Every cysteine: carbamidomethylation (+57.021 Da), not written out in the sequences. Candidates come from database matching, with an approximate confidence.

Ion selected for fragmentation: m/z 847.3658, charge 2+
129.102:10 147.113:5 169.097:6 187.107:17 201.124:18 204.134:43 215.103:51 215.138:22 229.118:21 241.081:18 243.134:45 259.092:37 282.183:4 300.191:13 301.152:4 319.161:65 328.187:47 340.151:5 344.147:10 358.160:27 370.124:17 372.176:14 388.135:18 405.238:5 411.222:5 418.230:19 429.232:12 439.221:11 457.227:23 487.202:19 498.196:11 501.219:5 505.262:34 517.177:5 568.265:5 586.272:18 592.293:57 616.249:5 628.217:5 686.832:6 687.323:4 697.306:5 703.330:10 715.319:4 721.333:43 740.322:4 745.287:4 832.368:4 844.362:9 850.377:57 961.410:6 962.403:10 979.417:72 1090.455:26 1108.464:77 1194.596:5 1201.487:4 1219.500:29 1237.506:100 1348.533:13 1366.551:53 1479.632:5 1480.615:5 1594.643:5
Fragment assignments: 1237.506 -> y11, 1108.464 -> y10, 979.417 -> y9, 319.161 -> y3, 850.377 -> y8, 592.293 -> y6, 1366.551 -> y12, 215.103 -> b2, 328.187 -> b3, 243.134 -> LE internal, 204.134 -> y2, 721.333 -> y7, 259.092 -> EE internal, 505.262 -> y5, 1219.500 -> y11-H2O, 358.160 -> DLE internal, 1090.455 -> y10-H2O, 457.227 -> b4, 215.138 -> LE-CO internal, 229.118 -> DL internal, 487.202 -> DLEE internal, 418.230 -> y4, 388.135 -> EEE internal, 241.081 -> EE-H2O internal, 586.272 -> b5, 201.124 -> DL-CO internal, 187.107 -> a2, 370.124 -> EEE-H2O internal, 372.176 -> LEE internal, 1348.533 -> y12-H2O, 300.191 -> a3, 429.232 -> a4, 439.221 -> b4-H2O, 129.102 -> y1-H2O, 703.330 -> y7-H2O, 962.403 -> y9-NH3, 844.362 -> b7, 961.410 -> y9-H2O, 1479.632 -> y13, 340.151 -> DLE-H2O internal, 568.265 -> b5-H2O, 147.113 -> y1, 697.306 -> b6-H2O, 517.177 -> EEEE internal, 501.219 -> LEEE internal, 832.368 -> y8-H2O, 301.152 -> y3-H2O, 687.323 -> a6, 715.319 -> b6, 740.322 -> y13++
Potential peptides:
1) VDLEEEEEESSVDGK [secure, 99%]
Modified residues: none
Chemical formula: C68H108N16O34
Precursor error: -2.6 ppm
Explained intensity: 94%
Protein match: Pleckstrin homology domain-containing family G member 5 (PLEKHG5, O94827)
Precursor neutral mass: 1692.717 Da

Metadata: The sample under study is from Homo sapiens. Fragmentation mode: HCD.